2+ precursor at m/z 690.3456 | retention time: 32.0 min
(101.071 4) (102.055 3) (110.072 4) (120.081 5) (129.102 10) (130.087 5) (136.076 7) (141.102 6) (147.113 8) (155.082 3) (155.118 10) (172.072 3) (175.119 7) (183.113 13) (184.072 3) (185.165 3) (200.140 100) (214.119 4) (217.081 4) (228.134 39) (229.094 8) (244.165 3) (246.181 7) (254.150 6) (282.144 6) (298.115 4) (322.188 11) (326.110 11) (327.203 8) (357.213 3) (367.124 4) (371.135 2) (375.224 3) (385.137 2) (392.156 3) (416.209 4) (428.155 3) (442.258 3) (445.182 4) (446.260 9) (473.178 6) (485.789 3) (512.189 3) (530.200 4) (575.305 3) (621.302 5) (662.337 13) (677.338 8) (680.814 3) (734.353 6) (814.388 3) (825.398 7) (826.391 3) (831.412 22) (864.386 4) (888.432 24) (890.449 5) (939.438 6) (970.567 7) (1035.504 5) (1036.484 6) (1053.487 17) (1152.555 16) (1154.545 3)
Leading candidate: NIVNNYSEAEVK (confidence 99%)
Mods: none | Precursor error: +2.7 ppm | Share of listed intensity explained: 52% | Backbone bonds with an ion: 10 of 11 | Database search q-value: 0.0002
Peak assignments: 102.055 = Imm-E, 129.102 = y1-18, 130.087 = y1-17, 136.076 = Imm-Y, 147.113 = y1, 200.140 = a2, 214.119 = int VN, 217.081 = int SE, 228.134 = b2, 246.181 = y2, 327.203 = b3, 357.213 = y3-18, 375.224 = y3, 392.156 = int NNY, 446.260 = y4, 575.305 = y5, 662.337 = y6, 825.398 = y7, 939.438 = y8, 1053.487 = y9, 1152.555 = y10
Likely also present: GGGGNFGPGPGSNFR [z=2] - 172.072 = b3, 175.119 = y1, 229.094 = b4, 322.188 = y2, 677.338 = y6, 831.412 = y8, 888.432 = y9, 1035.504 = y10

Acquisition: The sample originates from Sus scrofa domesticus. Conditions of this sample: material: decellularized heart extracellular matrix hydrogel. enzyme=trypsin. The measurements used Q Exactive HF as the mass spectrometer and HCD for fragmentation.